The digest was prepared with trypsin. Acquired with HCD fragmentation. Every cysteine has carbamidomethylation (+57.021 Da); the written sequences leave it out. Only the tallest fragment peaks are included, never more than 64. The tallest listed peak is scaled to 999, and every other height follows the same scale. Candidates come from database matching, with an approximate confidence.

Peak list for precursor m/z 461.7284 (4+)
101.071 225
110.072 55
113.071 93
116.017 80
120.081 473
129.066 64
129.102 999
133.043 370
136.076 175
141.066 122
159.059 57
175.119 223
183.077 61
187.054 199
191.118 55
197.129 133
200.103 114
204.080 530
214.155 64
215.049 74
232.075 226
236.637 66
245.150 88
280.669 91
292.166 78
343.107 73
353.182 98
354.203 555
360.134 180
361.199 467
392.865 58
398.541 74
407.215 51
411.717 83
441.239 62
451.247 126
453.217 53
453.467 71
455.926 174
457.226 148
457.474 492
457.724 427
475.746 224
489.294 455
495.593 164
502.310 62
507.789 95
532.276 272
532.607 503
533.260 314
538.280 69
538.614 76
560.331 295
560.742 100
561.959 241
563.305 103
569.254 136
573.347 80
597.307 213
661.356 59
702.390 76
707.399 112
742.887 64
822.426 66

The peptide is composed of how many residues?
Its length is 15 residues.

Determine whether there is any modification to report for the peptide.
No modifications to list.

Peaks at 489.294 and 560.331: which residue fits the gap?
Peak-to-peak difference 71.037; matches alanine (A), residue mass 71.037.

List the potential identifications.
#1 CAQYKKDGADFAKWR (0.99)

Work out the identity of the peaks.
y5++ = 354.203 | a2 = 204.080 | precursor-NH3++++ = 457.474 | imm F = 120.081 | y2 = 361.199 | y3 = 489.294 | precursor-NH3++++ 13C = 457.724 | a1 = 133.043 | y9++ = 533.260 | y4 = 560.331 | y14+++ = 561.959 | b2 = 232.075 | imm Q = 101.071 | y8++ = 475.746 | y1 = 175.119 | y10++ = 597.307 | b3 = 360.134 | imm Y = 136.076 | y12+++ = 495.593 | precursor-H2O++++ = 457.226 | b10++ = 569.254 | internal AQ = 200.103 | y5 = 707.399 | b10-NH3++ = 560.742 | y4++ = 280.669 | y3++ = 245.150 | y6++ = 411.717 | internal YK = 292.166 | y13+++ 13C = 538.614 | y10+++ = 398.541 | b3-NH3 = 343.107 | y13+++ = 538.280 | y3-NH3++ = 236.637 | y6 = 822.426 | internal GA = 129.066 | y12++ = 742.887 | y11+++ = 441.239 | y11++ = 661.356

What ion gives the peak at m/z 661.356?
m/z 661.356 is y11++: the last 11 residues (KKDGADFAKWR), charge 2+.

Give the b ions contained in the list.
b2, b3 and b10.

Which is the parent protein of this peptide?
Fructose-bisphosphate aldolase C (ALDOC, P09972), residues 135 to 149 (other genes whose proteins hold it: 1).